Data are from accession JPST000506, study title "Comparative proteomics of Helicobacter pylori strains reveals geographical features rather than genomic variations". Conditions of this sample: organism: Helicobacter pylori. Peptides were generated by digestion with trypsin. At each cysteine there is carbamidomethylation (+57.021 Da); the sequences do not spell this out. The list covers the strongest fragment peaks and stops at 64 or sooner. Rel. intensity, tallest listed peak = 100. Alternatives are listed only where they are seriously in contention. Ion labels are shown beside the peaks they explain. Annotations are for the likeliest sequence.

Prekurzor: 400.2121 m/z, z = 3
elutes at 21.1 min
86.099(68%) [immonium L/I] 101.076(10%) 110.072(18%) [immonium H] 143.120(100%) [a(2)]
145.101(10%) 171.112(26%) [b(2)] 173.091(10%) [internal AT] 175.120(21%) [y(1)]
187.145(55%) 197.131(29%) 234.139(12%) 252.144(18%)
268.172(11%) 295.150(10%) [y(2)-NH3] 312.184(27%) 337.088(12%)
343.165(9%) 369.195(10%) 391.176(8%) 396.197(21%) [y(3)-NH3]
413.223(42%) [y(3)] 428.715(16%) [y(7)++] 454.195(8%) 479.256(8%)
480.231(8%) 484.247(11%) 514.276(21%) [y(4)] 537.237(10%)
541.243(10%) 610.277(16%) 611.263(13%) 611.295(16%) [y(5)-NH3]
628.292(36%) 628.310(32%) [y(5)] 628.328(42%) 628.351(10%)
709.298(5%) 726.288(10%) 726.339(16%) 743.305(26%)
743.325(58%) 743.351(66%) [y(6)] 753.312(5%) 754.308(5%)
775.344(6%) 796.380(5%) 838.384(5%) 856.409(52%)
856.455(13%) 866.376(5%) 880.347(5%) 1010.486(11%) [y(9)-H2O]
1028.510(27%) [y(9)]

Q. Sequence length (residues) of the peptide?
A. The peptide has 11 residues.

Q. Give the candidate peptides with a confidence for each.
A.
1. GIATLDNTTHR: 99%

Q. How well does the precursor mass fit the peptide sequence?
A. Taking 400.2107 as the calculated m/z, the error equals +3.6 ppm.

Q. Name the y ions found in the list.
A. y1, y3, y4, y5, y6, y7 and y9.

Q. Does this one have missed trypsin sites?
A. No missed sites.

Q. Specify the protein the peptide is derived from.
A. L-glutamate gamma-semialdehyde dehydrogenase (C2R92_02650, A0A2T6SV67, Helicobacter pylori), residues 447 to 457; the same sequence is also encoded elsewhere (other genes: 4).